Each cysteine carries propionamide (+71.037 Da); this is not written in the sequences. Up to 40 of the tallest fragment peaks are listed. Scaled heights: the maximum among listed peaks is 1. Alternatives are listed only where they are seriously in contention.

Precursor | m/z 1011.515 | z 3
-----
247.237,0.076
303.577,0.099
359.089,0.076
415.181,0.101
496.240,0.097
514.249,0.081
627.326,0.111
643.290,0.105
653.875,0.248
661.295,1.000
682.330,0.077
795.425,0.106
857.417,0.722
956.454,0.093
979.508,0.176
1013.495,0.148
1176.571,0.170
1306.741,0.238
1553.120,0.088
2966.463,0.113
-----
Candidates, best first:
1. EVEGVLSVVDFLQEVNVYGVPVPGCEGK, 90%
Chemical formula: C136H214N32O44S; Bond coverage: 5 of 27; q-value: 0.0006; Protein: long-chain-fatty-acid--CoA ligase (SLC27A5, A6QM10); Species: Bos taurus; Order taken from the database: E1-G4, L6-V17, Y18-V20, P21-V22, P23-K28
Peak identities: 661.295 y6, 857.417 y8, 1176.571 y11, 795.425 b8-H2O, 643.290 y6-H2O, 415.181 b4, 496.240 b5-H2O, 514.249 b5

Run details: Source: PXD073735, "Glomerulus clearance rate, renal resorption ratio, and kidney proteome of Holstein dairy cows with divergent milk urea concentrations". This sample is of Bos taurus origin. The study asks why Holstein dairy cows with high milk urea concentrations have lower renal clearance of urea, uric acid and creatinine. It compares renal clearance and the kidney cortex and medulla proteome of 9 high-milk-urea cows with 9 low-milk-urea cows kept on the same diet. The enzyme used for digestion was trypsin. Source instrument: Q Exactive HF.